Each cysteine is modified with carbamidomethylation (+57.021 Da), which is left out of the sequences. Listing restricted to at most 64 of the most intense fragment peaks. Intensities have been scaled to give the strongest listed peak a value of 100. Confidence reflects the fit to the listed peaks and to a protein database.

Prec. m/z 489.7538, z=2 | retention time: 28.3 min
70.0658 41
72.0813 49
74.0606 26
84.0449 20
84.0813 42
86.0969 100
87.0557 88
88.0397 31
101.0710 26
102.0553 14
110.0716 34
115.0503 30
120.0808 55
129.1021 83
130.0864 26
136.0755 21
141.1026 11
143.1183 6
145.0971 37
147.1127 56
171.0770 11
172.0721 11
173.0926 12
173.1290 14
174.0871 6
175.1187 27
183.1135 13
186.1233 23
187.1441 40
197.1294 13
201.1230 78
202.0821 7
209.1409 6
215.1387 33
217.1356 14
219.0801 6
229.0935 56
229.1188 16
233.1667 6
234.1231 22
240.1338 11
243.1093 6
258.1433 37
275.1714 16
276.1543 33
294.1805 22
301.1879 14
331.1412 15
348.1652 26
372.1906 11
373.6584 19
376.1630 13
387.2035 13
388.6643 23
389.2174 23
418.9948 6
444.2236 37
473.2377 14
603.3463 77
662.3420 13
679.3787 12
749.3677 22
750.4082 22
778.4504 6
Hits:
1. GGNFLTNQK	0.99
PTMs: none
Precursor mass error: +0.0 ppm
Share of listed intensity explained: 50%
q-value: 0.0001
Source protein: Protein transport protein Sec24C (100116665, A0A7M7H476)
Protein positions: 449-457
Taxon: Nasonia vitripennis
Precursor neutral mass: 977.493 Da
Order not shown by the fragments: L5-T6
Peak annotations:
70.0658 41 unknown
72.0813 49 unknown
74.0606 26 imm(T)
84.0449 20 imm(Q-NH3)
84.0813 42 imm(K-NH3)
86.0969 100 imm(L/I)
87.0557 88 a2
88.0397 31 unknown
101.0710 26 imm(Q)
102.0553 14 unknown
110.0716 34 unknown
115.0503 30 b2
120.0808 55 imm(F)
129.1021 83 y1-H2O
130.0864 26 y1-NH3
136.0755 21 unknown
141.1026 11 unknown
143.1183 6 unknown
145.0971 37 unknown
147.1127 56 y1
171.0770 11 unknown
172.0721 11 unknown
173.0926 12 unknown
173.1290 14 unknown
174.0871 6 unknown
175.1187 27 unknown
183.1135 13 unknown
186.1233 23 unknown
187.1441 40 unknown
197.1294 13 unknown
201.1230 78 unknown
202.0821 7 unknown
209.1409 6 unknown
215.1387 33 unknown
217.1356 14 unknown
219.0801 6 unknown
229.0935 56 b3
229.1188 16 unknown
233.1667 6 unknown
234.1231 22 unknown
240.1338 11 unknown
243.1093 6 unknown
258.1433 37 y2-NH3
275.1714 16 y2
276.1543 33 unknown
294.1805 22 unknown
301.1879 14 unknown
331.1412 15 unknown
348.1652 26 a4
372.1906 11 y3-NH3
373.6584 19 unknown
376.1630 13 b4
387.2035 13 unknown
388.6643 23 unknown
389.2174 23 y3
418.9948 6 unknown
444.2236 37 unknown
473.2377 14 y4-NH3
603.3463 77 y5
662.3420 13 unknown
679.3787 12 unknown
749.3677 22 unknown
750.4082 22 y6
778.4504 6 unknown

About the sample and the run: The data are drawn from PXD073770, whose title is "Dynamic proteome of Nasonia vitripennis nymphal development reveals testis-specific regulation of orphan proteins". Sample: Nasonia vitripennis. Peptides were produced with trypsin as the protease. The mass spectrometer used for acquisition was Q Exactive HF.